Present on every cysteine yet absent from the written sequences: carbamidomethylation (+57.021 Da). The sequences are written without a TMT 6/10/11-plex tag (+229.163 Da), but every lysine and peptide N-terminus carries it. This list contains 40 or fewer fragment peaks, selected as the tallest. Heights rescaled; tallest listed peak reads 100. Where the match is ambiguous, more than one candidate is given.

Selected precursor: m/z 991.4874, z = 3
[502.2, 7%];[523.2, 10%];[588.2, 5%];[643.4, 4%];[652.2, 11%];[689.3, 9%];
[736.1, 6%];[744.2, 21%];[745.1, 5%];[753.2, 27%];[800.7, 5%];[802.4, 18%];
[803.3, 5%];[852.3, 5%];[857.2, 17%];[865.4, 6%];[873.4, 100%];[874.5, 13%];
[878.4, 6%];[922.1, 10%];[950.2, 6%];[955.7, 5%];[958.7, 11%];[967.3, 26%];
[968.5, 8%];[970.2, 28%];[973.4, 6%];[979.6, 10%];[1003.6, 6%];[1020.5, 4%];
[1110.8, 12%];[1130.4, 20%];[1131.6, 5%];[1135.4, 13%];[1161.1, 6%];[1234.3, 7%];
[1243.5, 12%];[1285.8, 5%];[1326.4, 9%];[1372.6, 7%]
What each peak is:
y4: 523.2
y5: 652.2
y6: 753.2
y7: 852.3
y8: 967.3
y9: 1130.4
y10: 1243.5
b4: 588.2
b5: 689.3
b6: 802.4
b7: 873.4
b11: 1285.8
b13^2: 744.2
b15^2: 865.4
b16^2: 922.1
b17^2: 1003.6
b19^2: 1110.8
b20^2: 1161.1
b23^2: 1326.4
y8-NH3: 950.2
b6 13C: 803.3
b7 13C: 874.5
y9 13C: 1131.6
Sequence: GAETTLALPMASDLELYDVTENSM(ox)R
Certainty: 99%
Close rivals: none
Chemical formula: C123[13C]4H207N30[15N]O46S2 | Calculated monoisotopic mass: 2971.4357 Da | Share of listed intensity explained: 70% | Bond coverage: 14 of 24 | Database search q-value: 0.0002

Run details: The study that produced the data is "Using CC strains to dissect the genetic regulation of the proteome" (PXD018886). Taxonomy: Mus musculus. Conditions of this sample: material: liver; strain: Collaborative Cross inbred strains (mixed); mixed: 10 Collaborative Cross mice of both sexes plus pooled reference channel. Protease used: trypsin. Setup: Orbitrap Fusion Lumos, CID. The fragment scans are low resolution (about ±0.5 m/z).